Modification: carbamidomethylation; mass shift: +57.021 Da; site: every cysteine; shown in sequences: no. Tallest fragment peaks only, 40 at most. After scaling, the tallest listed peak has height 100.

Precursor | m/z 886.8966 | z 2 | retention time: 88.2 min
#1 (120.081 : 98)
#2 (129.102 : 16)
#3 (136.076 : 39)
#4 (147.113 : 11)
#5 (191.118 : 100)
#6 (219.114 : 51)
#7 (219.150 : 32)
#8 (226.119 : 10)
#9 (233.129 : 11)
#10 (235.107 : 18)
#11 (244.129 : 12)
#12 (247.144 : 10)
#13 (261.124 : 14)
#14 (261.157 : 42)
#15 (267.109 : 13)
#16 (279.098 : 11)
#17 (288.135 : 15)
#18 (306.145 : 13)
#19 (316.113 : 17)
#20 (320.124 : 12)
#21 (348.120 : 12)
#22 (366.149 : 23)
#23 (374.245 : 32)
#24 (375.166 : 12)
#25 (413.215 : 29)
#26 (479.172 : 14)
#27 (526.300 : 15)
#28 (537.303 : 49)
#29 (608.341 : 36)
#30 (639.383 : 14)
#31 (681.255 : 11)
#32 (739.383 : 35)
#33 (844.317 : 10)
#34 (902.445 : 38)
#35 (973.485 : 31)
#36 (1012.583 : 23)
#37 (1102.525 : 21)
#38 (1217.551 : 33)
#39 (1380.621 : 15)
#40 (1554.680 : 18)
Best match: AFSSYDEAYMAYLNK
P(correct): 0.99
Chemical formula: C81H113N17O26S
Theoretical neutral mass: 1771.7763 Da
Precursor mass error: +1.3 ppm
Cleavages seen: 12 of 14
Observed mass: 1771.779 Da
Peak annotations:
- 191.12: a2+
- 120.08: imm F
- 219.11: b2+
- 537.30: y4+
- 261.16: y2+
- 136.08: imm Y
- 902.45: y7+
- 608.34: y5+
- 739.38: y6+
- 1217.55: y10+
- 973.49: y8+
- 366.15: int. AYM
- 1102.53: y9+
- 235.11: int. FS
- 1554.68: y13+
- 316.11: int. DEA
- 129.10: y1-H2O+
- 288.14: b3-H2O+
- 1380.62: y11+
- 306.15: b3+
- 375.17: b4-H2O+
- 244.13: y2-NH3+
- 147.11: y1+
- 279.10: int. YD

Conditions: Sample origin: Moorella thermoacetica ATCC 39073. Sample details: strain: ATCC 39073. Enzymatic digestion was performed using trypsin. Tandem mass spectra were obtained on Orbitrap Fusion Lumos by means of HCD fragmentation.